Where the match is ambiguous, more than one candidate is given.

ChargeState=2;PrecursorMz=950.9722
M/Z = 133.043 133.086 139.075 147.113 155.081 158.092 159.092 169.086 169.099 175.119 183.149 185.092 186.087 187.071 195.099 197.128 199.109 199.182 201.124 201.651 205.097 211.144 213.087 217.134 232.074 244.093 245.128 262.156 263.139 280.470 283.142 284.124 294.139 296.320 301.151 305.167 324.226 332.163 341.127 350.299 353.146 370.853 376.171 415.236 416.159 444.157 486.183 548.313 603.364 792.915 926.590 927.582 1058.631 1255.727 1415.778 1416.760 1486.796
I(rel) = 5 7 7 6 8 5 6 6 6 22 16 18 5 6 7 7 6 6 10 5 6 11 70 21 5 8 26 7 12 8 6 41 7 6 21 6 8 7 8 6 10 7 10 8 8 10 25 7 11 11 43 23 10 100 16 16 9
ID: SDPDAC(+57.02)PTMPLLAMLLR (prob. 90%)
Calculated mass: 1899.9257 Da
Precursor error: +2.2 ppm
Backbone bonds with an ion: 6 of 16
Source protein: Gem-associated protein 4 (GEMIN4, P57678)
Residues: 205-221
Measured neutral mass: 1899.930 Da
Order taken from the database: S1-D4, P7-M9, P10-L12, A13-L16
What each peak is:
imm C(cam): 133.043
y1-NH3: 158.092
y1: 175.119
internal PDA: 284.124
internal PLL: 324.226
internal PDAC(+57.02): 444.157
b5: 486.183
y5: 603.364
y8: 926.590
y11: 1255.727
y13: 1486.796

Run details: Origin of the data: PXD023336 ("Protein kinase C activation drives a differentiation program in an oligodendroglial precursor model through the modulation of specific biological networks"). The biological material was derived from Homo sapiens. The proteins had been digested by trypsin. Instrument: Q Exactive, HCD.